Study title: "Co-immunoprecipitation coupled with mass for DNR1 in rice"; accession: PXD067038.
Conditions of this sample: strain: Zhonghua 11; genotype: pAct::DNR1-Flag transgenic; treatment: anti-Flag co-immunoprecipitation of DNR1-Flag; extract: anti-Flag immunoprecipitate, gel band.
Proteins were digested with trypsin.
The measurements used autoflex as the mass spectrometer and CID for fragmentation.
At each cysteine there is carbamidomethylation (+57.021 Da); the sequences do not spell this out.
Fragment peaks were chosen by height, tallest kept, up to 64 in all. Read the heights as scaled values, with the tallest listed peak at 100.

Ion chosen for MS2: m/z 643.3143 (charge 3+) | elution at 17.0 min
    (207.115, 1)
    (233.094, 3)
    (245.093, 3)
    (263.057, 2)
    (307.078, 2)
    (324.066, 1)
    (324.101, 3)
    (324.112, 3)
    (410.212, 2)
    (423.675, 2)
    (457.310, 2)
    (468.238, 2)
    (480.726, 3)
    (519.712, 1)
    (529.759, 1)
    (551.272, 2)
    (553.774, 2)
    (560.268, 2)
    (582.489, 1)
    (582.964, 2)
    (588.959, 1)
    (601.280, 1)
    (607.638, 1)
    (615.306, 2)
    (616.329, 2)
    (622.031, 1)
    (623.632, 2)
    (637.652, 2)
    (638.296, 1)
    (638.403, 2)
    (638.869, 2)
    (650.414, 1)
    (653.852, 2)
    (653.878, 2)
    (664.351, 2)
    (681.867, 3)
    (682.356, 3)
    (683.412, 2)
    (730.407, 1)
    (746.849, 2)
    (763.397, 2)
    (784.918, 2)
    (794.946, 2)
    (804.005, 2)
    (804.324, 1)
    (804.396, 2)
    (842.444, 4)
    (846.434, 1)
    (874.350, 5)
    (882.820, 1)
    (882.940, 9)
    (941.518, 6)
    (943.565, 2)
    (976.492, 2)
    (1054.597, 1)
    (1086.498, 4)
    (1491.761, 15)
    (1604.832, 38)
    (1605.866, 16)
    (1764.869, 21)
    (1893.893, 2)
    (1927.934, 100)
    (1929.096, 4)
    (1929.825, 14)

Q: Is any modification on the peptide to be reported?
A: No, there is none to report.

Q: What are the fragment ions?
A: y4 at 468.238, y5 at 615.306, y7 at 842.444, y8 at 941.518, y9 at 1054.597, y12^2 at 681.867, y13 at 1491.761, y14 at 1604.832, y15 at 1764.869, y15^2 at 882.940, y15^3 at 588.959, b2 at 324.101, b7 at 874.350, b9 at 1086.498, p-NH3^3 at 637.652, p at 1927.934

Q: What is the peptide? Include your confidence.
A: YCLEGNHIVNLFSFSK - 99%